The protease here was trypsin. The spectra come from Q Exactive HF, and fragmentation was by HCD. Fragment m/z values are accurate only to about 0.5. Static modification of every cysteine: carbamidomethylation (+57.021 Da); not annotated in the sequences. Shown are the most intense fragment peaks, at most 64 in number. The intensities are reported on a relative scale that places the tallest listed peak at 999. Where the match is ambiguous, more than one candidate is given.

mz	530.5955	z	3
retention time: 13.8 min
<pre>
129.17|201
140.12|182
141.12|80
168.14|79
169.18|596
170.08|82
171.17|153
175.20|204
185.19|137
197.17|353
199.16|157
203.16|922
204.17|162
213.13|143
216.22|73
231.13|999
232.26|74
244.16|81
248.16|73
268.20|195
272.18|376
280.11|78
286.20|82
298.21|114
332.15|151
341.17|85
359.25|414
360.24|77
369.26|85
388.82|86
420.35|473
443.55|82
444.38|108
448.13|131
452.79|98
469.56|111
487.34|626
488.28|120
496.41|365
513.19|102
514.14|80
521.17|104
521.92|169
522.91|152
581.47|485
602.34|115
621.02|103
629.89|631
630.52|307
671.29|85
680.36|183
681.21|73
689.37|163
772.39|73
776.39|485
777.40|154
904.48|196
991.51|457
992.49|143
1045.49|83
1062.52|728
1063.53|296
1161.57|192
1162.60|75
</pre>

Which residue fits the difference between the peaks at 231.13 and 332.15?
Delta = 101.02; match: threonine (T) (residue mass 101.05).

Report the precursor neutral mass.
1588.765 Da, found by subtracting 1.00728 from the m/z and multiplying the difference by 3.

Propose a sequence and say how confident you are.
TETPVASQSSDKPSR
Estimated confidence: near certain, 99%

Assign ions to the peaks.
175.20 is y_1 | 359.25 is y_3 | 487.34 is y_4 | 602.34 is y_5 | 689.37 is y_6 | 776.39 is y_7 | 388.82 is y_7 2+ | 904.48 is y_8 | 452.79 is y_8 2+ | 991.51 is y_9 | 496.41 is y_9 2+ | 1062.52 is y_10 | 1161.57 is y_11 | 581.47 is y_11 2+ | 629.89 is y_12 2+ | 420.35 is y_12 3+ | 680.36 is y_13 2+ | 231.13 is b_2 | 332.15 is b_3 | 341.17 is y_3-H2O | 1045.49 is y_10-NH3 | 621.02 is y_12-H2O 2+ | 213.13 is b_2-H2O | 203.16 is a_2 | 244.16 is y_2-H2O or y_4 2+ | 671.29 is y_6-H2O or y_13-H2O 2+ | 360.24 is y_3 isotope | 488.28 is y_4 isotope | 777.40 is y_7 isotope | 992.49 is y_9 isotope | 1063.53 is y_10 isotope | 1162.60 is y_11 isotope